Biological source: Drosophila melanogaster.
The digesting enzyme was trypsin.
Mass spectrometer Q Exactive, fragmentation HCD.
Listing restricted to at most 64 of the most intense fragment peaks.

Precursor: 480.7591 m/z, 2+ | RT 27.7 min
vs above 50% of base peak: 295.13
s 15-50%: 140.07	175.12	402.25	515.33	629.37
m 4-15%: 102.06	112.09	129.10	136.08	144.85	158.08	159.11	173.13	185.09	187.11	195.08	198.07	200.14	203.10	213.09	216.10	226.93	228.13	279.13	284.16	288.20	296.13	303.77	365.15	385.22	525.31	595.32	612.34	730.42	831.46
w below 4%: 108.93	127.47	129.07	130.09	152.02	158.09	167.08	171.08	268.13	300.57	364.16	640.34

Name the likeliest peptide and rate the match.
  ETTNINLR (0.99)

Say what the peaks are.
ion	m/z
a1	102.06
Imm-R-17	112.09
y1-17	158.09
y1	175.12
a2	203.10
b2-18	213.09
y2	288.20
y3-17	385.22
y3	402.25
y4	515.33
y5-17	612.34
y5	629.37
y6	730.42
y7	831.46

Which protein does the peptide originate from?
Putative fatty acyl-CoA reductase CG8306 (CG8306, Q960W6), residues 126 to 133.

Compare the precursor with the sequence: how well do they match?
The m/z calculates to 480.7591, so the error is 0.0 ppm.

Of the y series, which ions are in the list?
y1, y2, y3, y4, y5, y6 and y7.